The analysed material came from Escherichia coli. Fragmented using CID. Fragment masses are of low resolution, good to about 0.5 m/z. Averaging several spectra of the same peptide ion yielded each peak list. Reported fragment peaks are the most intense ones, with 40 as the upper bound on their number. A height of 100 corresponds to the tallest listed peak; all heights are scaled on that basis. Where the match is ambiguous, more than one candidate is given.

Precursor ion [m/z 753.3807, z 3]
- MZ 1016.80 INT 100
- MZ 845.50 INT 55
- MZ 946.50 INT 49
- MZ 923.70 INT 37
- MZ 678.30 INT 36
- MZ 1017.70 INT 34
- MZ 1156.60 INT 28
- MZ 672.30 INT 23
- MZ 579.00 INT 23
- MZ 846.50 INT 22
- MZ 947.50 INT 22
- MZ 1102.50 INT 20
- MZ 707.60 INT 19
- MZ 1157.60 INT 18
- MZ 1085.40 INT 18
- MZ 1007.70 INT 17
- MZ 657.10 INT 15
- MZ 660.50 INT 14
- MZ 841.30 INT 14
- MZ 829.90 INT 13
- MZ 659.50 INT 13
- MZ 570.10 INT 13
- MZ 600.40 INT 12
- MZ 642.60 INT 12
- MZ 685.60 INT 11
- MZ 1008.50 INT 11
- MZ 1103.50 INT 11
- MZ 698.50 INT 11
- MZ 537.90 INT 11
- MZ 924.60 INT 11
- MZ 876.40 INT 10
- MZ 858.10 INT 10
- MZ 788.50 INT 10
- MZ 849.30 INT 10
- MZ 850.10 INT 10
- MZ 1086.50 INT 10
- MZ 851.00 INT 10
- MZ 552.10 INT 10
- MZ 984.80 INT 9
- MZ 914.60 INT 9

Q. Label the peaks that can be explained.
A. y6+ at 659.50; y7+ +E at 788.50; y8+ +G at 845.50; y9+ +T at 946.50; y11+ +PL at 1156.60; y11++ at 579.00; y12++ +Y at 660.50; y16++ at 923.70; y17++ +W at 1016.80; y17+++ at 678.30; b8+ at 1102.50; b9++ +P at 600.40; b10++ +L at 657.10; b11++ +T at 707.60; b14++ +GED at 858.10; b11-H2O++ at 698.50; y8+ isotope at 846.50; y9+ isotope at 947.50; b8+ isotope at 1103.50; y11+ isotope at 1157.60

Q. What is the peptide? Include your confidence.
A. LLWM(ox)QNHYPLTGEDVVAQK
Confidence: very strong
Alternative assignments: nothing close